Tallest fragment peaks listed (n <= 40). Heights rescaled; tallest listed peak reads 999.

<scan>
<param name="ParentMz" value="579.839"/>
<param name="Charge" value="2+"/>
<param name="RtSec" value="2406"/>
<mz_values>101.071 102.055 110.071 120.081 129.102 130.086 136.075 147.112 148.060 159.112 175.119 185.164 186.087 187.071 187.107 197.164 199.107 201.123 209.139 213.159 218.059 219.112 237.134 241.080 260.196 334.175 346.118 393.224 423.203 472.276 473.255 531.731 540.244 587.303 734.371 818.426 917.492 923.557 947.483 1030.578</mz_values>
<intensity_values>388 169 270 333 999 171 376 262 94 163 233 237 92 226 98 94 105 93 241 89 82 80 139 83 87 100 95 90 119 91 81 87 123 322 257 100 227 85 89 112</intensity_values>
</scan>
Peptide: KLVEDSNLLK - good, 90%
Mods: none | Elemental formula: C51H91N13O17 | Calculated mass: 1157.6656 Da | Backbone bonds with an ion: 5 of 9 | Source protein: LD45860p (REG, Q9V3P3) | Protein positions: 119-128 | Species: Drosophila melanogaster | Residues whose order the peaks leave open: E4-L8
Annotated peaks: 147.112 [y1], 260.196 [y2], 818.426 [y7], 917.492 [y8], 1030.578 [y9], 129.102 [y1-18], 130.086 [y1-17], 102.055 [imm E]

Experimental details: Biological source: Drosophila melanogaster. Proteolytic enzyme: trypsin. Data were collected with HCD fragmentation on Q Exactive.